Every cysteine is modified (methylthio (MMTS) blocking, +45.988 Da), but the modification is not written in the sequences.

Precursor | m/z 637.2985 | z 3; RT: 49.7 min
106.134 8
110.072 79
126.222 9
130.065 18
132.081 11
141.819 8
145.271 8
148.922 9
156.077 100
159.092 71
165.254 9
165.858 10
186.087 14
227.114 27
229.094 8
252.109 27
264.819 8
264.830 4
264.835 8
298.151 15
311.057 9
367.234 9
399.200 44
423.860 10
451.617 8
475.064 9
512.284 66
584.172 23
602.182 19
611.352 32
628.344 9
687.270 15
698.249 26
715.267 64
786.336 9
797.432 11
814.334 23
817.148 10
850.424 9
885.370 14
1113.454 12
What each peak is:
  156.08 y1 +H
  227.11 y2 +A
  298.15 y3 +A
  399.20 y4 +T
  512.28 y5 +L
  611.35 y6 +V
  797.43 y7 +W
  252.11 b2 +HN
  602.18 b6
  715.27 b7 +L
  814.33 b8 +V
  885.37 b9 +A
  1113.45 b11 +NN
  584.17 b6-H2O
  687.27 a7
  786.34 a8
  186.09 int. AN
  229.09 int. NN
  110.07 Imm-H
  159.09 Imm-W
Likeliest peptide: HNCGGSLVANNWVLTAAH [0.99]
Mods: only the fixed ones | Error: +0.7 ppm | Cleavages seen: 12 of 17 | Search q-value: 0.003 | Species: Mus musculus | Neutral mass: 1908.874 Da | Residues whose order the peaks leave open: H1-N2, C3-S6

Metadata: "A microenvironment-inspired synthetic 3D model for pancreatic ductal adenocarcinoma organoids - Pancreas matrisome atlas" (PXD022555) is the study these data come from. The sample comes from Mus musculus. Recorded for this sample: strain: C57BL/6; material: pancreas; health: normal; extract: extracellular matrix proteins. enzyme=trypsin. The mass spectrometer used for acquisition was Q Exactive HF-X.